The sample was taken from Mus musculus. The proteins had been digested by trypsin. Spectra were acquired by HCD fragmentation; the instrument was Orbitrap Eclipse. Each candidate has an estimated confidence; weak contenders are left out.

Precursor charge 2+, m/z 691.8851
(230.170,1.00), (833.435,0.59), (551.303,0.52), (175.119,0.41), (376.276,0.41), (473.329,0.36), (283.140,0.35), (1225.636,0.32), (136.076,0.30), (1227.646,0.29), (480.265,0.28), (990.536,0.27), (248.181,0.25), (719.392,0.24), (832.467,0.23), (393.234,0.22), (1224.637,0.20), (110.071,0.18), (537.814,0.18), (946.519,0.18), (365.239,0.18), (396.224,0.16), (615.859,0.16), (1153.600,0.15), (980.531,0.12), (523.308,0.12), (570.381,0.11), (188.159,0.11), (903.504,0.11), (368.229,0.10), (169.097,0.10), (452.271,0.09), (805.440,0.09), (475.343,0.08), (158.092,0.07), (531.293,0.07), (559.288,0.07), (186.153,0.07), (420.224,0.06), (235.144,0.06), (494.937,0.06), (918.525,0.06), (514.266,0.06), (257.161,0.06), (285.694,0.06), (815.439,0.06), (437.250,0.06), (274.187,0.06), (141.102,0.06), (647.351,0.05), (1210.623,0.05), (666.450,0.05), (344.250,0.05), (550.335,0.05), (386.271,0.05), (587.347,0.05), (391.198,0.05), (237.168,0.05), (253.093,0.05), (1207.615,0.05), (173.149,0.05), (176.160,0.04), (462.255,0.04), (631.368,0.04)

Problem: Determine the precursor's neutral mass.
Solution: A neutral mass of 1381.756 Da follows from (m/z − 1.00728) × 2.

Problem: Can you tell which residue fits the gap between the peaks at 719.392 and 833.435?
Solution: gap=114.043; residue=asparagine (N); residue mass=114.043

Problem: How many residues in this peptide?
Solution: Number of residues: 10.

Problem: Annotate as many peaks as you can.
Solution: 175.119 (y1 +R) | 274.187 (y2 +V) | 437.250 (y3 +Y) | 550.335 (y4 +L) | 832.467 (y7 +PAN) | 903.504 (y8 +A) | 990.536 (y9 +S) | 393.234 (b1 +[TMT6plex]-Y) | 480.265 (b2 +S) | 551.303 (b3 +A) | 719.392 (b5 +PA) | 833.435 (b6 +N) | 946.519 (b7 +L) | 158.092 (y1-NH3) | 257.161 (y2-NH3) | 420.224 (y3-NH3) | 647.351 (y5-NH3) | 462.255 (b2-H2O) | 365.239 (a1) | 452.271 (a2) | 523.308 (a3) | 805.440 (a6) | 918.525 (a7) | 141.102 (AP-CO internal) | 169.097 (AP internal) | 283.140 (PAN internal) | 391.198 (NLY internal) | 396.224 (PANL internal) | 559.288 (PANLY internal) | 136.076 (imm. Y) | 230.170 (intact tag)

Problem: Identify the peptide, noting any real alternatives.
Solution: [TMT6plex]-YSAPANLYVR
Reliability: almost certain, 99%

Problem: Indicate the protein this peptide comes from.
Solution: Receptor-type tyrosine-protein phosphatase delta (Ptprd, Q64487), residues 217 to 226; it is shared, with other genes numbering 1.

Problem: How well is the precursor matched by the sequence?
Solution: The m/z should be 691.8851 in theory, so the error is 0.0 ppm.